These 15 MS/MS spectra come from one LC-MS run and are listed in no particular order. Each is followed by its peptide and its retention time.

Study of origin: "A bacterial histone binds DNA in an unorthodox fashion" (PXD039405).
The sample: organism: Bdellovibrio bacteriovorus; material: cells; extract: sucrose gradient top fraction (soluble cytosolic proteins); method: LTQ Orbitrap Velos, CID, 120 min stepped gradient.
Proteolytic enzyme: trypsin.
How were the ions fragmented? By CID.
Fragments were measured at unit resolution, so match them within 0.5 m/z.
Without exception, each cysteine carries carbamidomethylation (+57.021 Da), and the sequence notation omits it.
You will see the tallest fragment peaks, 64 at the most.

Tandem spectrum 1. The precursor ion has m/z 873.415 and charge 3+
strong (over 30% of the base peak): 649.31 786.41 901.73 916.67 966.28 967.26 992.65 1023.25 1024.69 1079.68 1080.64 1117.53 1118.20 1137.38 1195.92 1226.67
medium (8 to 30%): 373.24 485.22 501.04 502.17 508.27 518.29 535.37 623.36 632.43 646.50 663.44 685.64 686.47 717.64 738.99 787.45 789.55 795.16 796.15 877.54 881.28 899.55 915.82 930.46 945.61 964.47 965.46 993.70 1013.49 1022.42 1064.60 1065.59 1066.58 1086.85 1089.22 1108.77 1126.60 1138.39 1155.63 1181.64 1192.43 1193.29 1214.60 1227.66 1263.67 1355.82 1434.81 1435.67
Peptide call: VEGVGEDMLPDNVHLNIYDGFER
Certainty: secure
Other possibilities: none close
Fragment matches:
- 1117.53: y19^2+
- 1024.69: y17^2+
- 901.73: y15^2+
- 967.26: y16^2+
- 1195.92: y21^2+
- 786.41: y6
- 508.27: y4
- 1089.22: y18^2+
- 1013.49: y8
- 1355.82: b13
- 787.45: y6 13C
- 930.46: b9
- 632.43: y10^2+
- 1126.60: y9
- 623.36: y5
- 686.47: b7
- 738.99: y12^2+
- 1263.67: y10
- 899.55: y7
Recorded at 122.4 min

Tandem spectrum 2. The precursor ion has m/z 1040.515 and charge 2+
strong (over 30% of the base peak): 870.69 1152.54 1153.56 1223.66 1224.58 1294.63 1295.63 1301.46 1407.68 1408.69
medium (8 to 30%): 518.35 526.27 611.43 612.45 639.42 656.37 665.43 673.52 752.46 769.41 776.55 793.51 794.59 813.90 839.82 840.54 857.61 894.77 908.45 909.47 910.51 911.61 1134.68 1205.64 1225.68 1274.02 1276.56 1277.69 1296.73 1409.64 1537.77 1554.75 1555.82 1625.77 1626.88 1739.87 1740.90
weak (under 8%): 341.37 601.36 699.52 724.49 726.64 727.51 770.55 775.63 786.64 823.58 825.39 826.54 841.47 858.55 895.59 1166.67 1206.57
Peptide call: NLINAFLAAEDDQFFSHK
Certainty: secure
Other possibilities: none close
Fragment matches:
- 1223.66: y10
- 1294.63: y11
- 1295.63: y11 13C
- 1152.54: y9
- 1407.68: y12
- 1224.58: y10 13C
- 1408.69: y12 13C
- 1153.56: y9 13C
- 870.69: y15^2+
- 1554.75: y13
- 1555.82: y13 13C
- 908.45: y7
- 1739.87: y15
- 840.54: b8-NH3
- 769.41: b7-NH3
- 793.51: y6
- 857.61: b8
- 1740.90: y15 13C
- 911.61: b9-NH3
- 656.37: b6-NH3
- 1205.64: y10-H2O
- 665.43: y5
- 1276.56: y11-H2O
- 1625.77: y14
- 673.52: b6
- 1277.69: y11-H2O 13C
- 526.27: b5
- 794.59: y6 13C
- 1626.88: y14 13C
- 518.35: y4
- 1537.77: y13-NH3
- 786.64: b7
- 770.55: b7-NH3 13C
- 858.55: b8 13C
- 841.47: b8-NH3 13C
- 341.37: b3
Recorded at 130.0 min

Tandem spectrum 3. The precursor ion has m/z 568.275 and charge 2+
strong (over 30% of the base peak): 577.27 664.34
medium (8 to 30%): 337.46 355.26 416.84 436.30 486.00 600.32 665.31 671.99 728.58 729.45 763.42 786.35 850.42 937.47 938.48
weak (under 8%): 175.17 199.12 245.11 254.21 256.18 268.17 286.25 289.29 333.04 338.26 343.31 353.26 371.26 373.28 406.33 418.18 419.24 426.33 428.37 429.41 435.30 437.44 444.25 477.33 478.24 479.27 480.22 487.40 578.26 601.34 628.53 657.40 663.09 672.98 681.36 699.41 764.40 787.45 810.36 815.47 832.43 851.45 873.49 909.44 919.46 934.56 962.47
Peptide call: TPSSVSPM(+15.99)GTR
Certainty: secure
Other possibilities: none close
Fragment matches:
- 664.34: y6
- 577.27: y5
- 937.47: y9
- 763.42: y7
- 665.31: y6 13C
- 850.42: y8
- 416.84: y8-H2O^2+
- 355.26: b4-H2O
- 938.48: y9 13C
- 786.35: b8-NH3
- 851.45: y8 13C
- 578.26: y5 13C
- 764.40: y7 13C
- 199.12: b2
- 444.25: a5
- 373.28: b4
- 480.22: y4
- 268.17: b3-H2O
- 787.45: b8-NH3 13C
- 919.46: y9-H2O
- 286.25: b3
- 175.17: y1
Recorded at 32.1 min

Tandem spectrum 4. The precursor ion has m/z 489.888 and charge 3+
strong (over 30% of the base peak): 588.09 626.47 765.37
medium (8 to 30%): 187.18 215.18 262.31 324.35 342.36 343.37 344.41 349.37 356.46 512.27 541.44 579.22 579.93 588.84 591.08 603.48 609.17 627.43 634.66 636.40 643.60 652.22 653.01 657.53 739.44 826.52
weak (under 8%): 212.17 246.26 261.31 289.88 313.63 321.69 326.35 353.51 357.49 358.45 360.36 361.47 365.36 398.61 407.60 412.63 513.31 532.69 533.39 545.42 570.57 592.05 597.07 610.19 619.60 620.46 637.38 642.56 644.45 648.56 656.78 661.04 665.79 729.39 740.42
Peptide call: M(+15.99)QQHTSINYSDK
Certainty: secure
Other possibilities: none close
Fragment matches:
- 626.47: y5
- 588.09: y10-H2O^2+
- 627.43: y5 13C
- 512.27: y4
- 349.37: y3
- 739.44: y6
- 541.44: b4
- 356.46: b6-H2O^2+
- 826.52: y7
- 262.31: y2
- 597.07: y10^2+
- 513.31: y4 13C
- 365.36: b6^2+
- 661.04: y11^2+
- 729.39: b6
- 642.56: b5
- 740.42: y6 13C
Recorded at 32.9 min

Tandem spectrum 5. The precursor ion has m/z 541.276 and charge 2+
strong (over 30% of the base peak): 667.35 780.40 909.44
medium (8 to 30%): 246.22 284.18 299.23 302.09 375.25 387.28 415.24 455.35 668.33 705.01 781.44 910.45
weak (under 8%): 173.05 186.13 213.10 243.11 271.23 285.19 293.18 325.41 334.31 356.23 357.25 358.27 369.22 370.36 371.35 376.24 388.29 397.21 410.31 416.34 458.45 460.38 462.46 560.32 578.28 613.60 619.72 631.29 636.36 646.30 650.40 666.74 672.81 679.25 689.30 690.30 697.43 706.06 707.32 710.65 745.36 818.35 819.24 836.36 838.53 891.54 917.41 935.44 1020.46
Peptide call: ATEIYEEVK
Certainty: secure
Other possibilities: none close
Fragment matches:
- 667.35: y5
- 909.44: y7
- 780.40: y6
- 668.33: y5 13C
- 910.45: y7 13C
- 284.18: b3-H2O
- 415.24: b4
- 781.44: y6 13C
- 302.09: b3
- 375.25: y3
- 455.35: y7^2+
- 246.22: y2
- 387.28: a4
- 173.05: b2
- 935.44: b8
- 578.28: b5
- 397.21: b4-H2O
- 818.35: b7-H2O
- 650.40: y5-NH3
- 707.32: b6
- 560.32: b5-H2O
- 689.30: b6-H2O
- 891.54: y7-H2O
- 836.36: b7
- 416.34: b4 13C
- 917.41: b8-H2O
- 376.24: y3 13C
- 819.24: b7-H2O 13C
- 690.30: b6-H2O 13C
Recorded at 63.7 min

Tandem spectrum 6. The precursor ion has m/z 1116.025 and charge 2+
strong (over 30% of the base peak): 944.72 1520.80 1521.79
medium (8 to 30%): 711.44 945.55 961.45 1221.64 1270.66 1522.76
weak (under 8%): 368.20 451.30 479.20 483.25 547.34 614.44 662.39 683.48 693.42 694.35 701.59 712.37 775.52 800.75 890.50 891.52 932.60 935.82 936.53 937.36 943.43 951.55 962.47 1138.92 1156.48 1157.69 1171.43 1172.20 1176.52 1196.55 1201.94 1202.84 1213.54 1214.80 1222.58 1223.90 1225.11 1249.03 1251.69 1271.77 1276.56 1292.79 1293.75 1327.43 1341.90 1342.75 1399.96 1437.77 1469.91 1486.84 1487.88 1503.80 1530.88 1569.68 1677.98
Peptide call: DVEPNGVPMAFIADLDNNGDK
Certainty: secure
Other possibilities: none close
Fragment matches:
- 1520.80: y14
- 944.72: y18^2+
- 1521.79: y14 13C
- 711.44: b7
- 961.45: y9
- 1270.66: b12
- 1221.64: y11
- 890.50: y8
- 1222.58: y11 13C
- 1271.77: b12 13C
- 694.35: b7-NH3
- 1157.69: b11
- 962.47: y9 13C
- 712.37: b7 13C
- 1292.79: y12
- 662.39: y6
- 775.52: y7
- 547.34: y5
- 891.52: y8 13C
- 1503.80: y14-NH3
- 943.43: y9-H2O
- 693.42: b7-H2O
- 1341.90: b13
- 683.48: a7
- 1293.75: y12 13C
Recorded at 132.5 min

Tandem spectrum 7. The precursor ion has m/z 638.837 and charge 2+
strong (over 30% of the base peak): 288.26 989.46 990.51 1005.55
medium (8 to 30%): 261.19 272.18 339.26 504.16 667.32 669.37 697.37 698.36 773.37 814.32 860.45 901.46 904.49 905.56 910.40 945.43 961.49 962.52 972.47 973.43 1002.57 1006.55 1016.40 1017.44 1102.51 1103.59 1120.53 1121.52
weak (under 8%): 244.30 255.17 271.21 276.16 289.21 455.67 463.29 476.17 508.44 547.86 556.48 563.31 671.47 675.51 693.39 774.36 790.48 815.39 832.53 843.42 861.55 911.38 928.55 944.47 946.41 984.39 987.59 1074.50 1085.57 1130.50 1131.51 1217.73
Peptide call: RDTPNLYELR
Certainty: secure
Other possibilities: none close
Fragment matches:
- 989.46: b8
- 288.26: y2
- 990.51: b8 13C
- 1005.55: y8
- 961.49: a8
- 904.49: y7
- 972.47: b8-NH3
- 697.37: b6
- 1006.55: y8 13C
- 1102.51: b9
- 860.45: b7
- 272.18: b2
- 1120.53: y9
- 905.56: y7 13C
- 1103.59: b9 13C
- 669.37: a6
- 1121.52: y9 13C
- 973.43: b8-NH3 13C
- 698.36: b6 13C
- 271.21: y2-NH3
- 861.55: b7 13C
- 693.39: y5
- 832.53: a7
- 255.17: b2-NH3
- 790.48: y6-NH3
- 1085.57: b9-NH3
- 987.59: y8-H2O
- 843.42: b7-NH3
- 563.31: y4-NH3
- 675.51: y5-H2O
Recorded at 71.1 min

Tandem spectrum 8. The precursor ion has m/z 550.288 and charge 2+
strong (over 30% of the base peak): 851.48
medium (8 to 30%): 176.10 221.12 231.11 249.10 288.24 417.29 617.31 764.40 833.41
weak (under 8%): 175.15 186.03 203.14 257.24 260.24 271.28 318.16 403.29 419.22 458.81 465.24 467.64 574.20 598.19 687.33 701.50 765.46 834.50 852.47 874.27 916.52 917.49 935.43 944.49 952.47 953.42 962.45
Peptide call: FTSFDELLK
Certainty: secure
Other possibilities: none close
Fragment matches:
- 851.48: y7
- 833.41: y7-H2O
- 417.29: y7-H2O^2+
- 249.10: b2
- 764.40: y6
- 221.12: a2
- 617.31: y5
- 231.11: b2-H2O
- 952.47: y8
- 852.47: y7 13C
- 318.16: b3-H2O
- 953.42: b8
- 598.19: b5
- 834.50: y7-H2O 13C
- 765.46: y6 13C
Recorded at 118.3 min

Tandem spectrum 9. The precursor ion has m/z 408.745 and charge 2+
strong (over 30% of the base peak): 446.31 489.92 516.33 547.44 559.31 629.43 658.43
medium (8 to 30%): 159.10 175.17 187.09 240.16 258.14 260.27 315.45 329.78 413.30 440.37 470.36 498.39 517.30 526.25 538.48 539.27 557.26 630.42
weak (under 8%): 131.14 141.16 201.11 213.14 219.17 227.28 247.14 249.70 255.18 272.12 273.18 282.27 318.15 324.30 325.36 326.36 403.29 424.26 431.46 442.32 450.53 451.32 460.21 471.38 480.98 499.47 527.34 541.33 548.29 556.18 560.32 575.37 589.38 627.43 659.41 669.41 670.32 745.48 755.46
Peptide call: ASVLADIK
Certainty: secure
Other possibilities: none close
Fragment matches:
- 559.31: y5
- 658.43: y6
- 446.31: y4
- 329.78: y6^2+
- 240.16: b3-H2O
- 260.27: y2
- 159.10: b2
- 258.14: b3
- 539.27: b6-H2O
- 557.26: b6
- 659.41: y6 13C
- 560.32: y5 13C
- 745.48: y7
- 442.32: b5
- 670.32: b7
- 131.14: a2
- 141.16: b2-H2O
- 424.26: b5-H2O
- 541.33: y5-H2O
Recorded at 68.8 min

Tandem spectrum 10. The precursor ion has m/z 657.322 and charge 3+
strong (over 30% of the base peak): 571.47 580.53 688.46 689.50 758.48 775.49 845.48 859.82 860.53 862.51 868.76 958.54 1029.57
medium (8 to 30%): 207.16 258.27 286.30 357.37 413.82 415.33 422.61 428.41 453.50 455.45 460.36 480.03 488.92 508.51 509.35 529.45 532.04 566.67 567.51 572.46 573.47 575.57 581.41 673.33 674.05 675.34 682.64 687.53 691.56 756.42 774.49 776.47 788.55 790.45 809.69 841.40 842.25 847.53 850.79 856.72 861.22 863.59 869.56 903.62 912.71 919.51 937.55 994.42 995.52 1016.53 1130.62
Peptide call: SFTTHLSYGNSSVEEALK
Certainty: secure
Other possibilities: none close
Fragment matches:
- 775.49: y7
- 868.76: y16^2+
- 688.46: y6
- 845.48: y8-NH3
- 758.48: y7-NH3 or y14-H2O^2+
- 689.50: y6 13C
- 862.51: y8
- 776.47: y7 13C
- 903.62: b17-H2O^2+
- 774.49: b7
- 912.71: b17^2+
- 460.36: y4
- 488.92: y9^2+ or b9-H2O^2+
- 1016.53: y10-NH3
- 937.55: b8
- 207.16: a2
- 863.59: y8 13C
- 691.56: b13^2+
- 687.53: b6
- 919.51: b8-H2O
Recorded at 95.4 min

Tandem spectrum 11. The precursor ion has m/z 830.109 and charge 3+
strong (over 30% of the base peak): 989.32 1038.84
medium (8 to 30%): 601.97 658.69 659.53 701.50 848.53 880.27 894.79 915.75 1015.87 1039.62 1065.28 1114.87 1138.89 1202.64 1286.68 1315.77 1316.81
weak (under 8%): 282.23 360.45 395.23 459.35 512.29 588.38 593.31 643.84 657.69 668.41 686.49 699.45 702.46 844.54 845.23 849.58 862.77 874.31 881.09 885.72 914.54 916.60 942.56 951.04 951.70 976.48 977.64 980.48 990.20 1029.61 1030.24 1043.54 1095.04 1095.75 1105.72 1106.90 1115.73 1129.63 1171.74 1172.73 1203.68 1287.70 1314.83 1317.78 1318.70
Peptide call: DPSIVFAAIEKDPEQFIEVVNK
Certainty: secure
Other possibilities: none close
Fragment matches:
- 1038.84: y18^2+
- 989.32: y17^2+
- 915.75: y16^2+
- 880.27: y15^2+
- 1114.87: b20^2+
- 894.79: b16^2+
- 1065.28: b19^2+
- 601.97: y10^2+
- 1202.64: y10
- 848.53: y7
- 1286.68: b12
- 701.50: y6
- 659.53: y11^2+
- 1138.89: y20^2+
- 1015.87: b18^2+
- 588.38: y5
- 914.54: b9
- 512.29: b5
- 1043.54: b10
- 844.54: y14^2+
- 1203.68: y10 13C
- 849.58: y7 13C
- 395.23: b4-H2O
- 1287.70: b12 13C
- 282.23: b3-H2O
- 459.35: y4
- 951.04: b17^2+
- 643.84: b12^2+
- 1095.04: y19^2+
Recorded at 133.0 min

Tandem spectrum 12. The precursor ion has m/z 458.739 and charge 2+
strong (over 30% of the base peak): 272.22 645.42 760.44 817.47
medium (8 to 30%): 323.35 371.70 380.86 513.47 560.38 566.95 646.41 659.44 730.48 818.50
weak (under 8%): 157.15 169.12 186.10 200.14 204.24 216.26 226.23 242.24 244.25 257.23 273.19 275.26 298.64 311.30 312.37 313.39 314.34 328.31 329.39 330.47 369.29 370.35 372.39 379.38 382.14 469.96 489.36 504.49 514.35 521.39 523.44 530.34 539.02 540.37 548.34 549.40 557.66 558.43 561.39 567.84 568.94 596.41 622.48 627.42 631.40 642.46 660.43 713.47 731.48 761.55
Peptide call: VGDPTTAAGK
Certainty: secure
Other possibilities: none close
Fragment matches:
- 645.42: y7
- 817.47: y9
- 272.22: b3
- 760.44: y8
- 380.86: y8^2+
- 323.35: y7^2+
- 646.41: y7 13C
- 371.70: y8-H2O^2+
- 818.50: y9 13C
- 244.25: a3
- 548.34: y6
- 761.55: y8 13C
- 157.15: b2
- 257.23: y3-H2O
- 275.26: y3
- 713.47: b8
- 627.42: y7-H2O
- 204.24: y2
- 642.46: b7
- 369.29: b4
- 530.34: y6-H2O
- 549.40: y6 13C
Recorded at 29.5 min

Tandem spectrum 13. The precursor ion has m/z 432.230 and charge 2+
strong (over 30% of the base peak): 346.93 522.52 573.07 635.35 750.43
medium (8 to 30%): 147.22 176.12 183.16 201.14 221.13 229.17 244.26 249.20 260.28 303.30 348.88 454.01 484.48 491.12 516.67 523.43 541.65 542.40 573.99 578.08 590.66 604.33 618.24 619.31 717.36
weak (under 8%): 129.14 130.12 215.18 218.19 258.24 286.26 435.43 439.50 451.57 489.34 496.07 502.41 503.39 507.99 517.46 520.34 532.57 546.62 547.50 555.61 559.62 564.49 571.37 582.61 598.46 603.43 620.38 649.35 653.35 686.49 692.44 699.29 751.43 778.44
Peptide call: LDDM(+15.99)LLK
Certainty: probable
Other possibilities: IDDLM(+15.99)LK (outside chance)
Fragment matches under the best match:
- 635.35: y5
- 750.43: y6
- 229.17: b2
- 717.36: b6
- 147.22: y1
- 604.33: b5
- 201.14: a2
- 260.28: y2
- 491.12: b4
- 520.34: y4
- 699.29: b6-H2O
- 130.12: y1-NH3
- 129.14: y1-H2O
- 751.43: y6 13C
Recorded at 71.0 min

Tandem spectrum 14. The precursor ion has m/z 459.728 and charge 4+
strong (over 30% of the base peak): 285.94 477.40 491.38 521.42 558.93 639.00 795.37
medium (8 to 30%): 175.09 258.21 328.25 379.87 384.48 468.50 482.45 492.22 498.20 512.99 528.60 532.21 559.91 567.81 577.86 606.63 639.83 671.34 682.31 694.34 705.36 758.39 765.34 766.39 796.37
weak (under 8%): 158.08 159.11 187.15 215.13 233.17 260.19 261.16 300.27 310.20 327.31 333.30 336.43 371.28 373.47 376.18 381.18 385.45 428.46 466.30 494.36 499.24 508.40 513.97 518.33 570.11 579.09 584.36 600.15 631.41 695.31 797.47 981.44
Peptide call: AAHWTDLWPSATHSQK
Certainty: secure
Other possibilities: none close
Fragment matches:
- 491.38: b8^2+
- 521.42: y9^2+
- 285.94: y8^3+
- 795.37: b7
- 482.45: b8-H2O^2+
- 379.87: y7^2+ or y10-H2O^3+
- 758.39: y7
- 796.37: b7 13C
- 671.34: y6
- 577.86: y10^2+
- 682.31: b6
- 258.21: y2-NH3
- 428.46: y8^2+
- 159.11: imm. W
- 466.30: b4
- 981.44: b8
Recorded at 83.9 min

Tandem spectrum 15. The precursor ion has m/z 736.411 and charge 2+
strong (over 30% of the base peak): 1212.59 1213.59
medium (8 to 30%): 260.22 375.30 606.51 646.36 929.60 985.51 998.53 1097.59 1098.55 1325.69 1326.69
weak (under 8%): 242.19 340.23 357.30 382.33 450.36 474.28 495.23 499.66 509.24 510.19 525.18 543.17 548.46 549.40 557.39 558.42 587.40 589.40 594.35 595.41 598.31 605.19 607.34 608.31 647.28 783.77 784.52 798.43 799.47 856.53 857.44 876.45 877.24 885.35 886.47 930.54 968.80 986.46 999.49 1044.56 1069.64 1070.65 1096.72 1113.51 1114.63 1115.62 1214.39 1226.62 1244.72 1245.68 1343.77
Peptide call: VQEADRVSLVDLK
Certainty: secure
Other possibilities: none close
Fragment matches:
- 1212.59: b11
- 1213.59: b11 13C
- 1097.59: b10
- 1325.69: b12
- 260.22: y2
- 1098.55: b10 13C
- 929.60: y8
- 998.53: b9
- 1326.69: b12 13C
- 375.30: y3
- 885.35: b8
- 340.23: b3-NH3
- 930.54: y8 13C
- 798.43: b7
- 1244.72: y11
- 999.49: b9 13C
- 1069.64: a10
- 558.42: y10^2+
- 474.28: y4
- 1245.68: y11 13C
- 587.40: y5
- 1226.62: y11-H2O
- 1115.62: y10
- 242.19: y2-H2O
- 886.47: b8 13C
- 799.47: b7 13C
- 543.17: b5
- 525.18: b5-H2O
- 1044.56: y9
Recorded at 79.5 min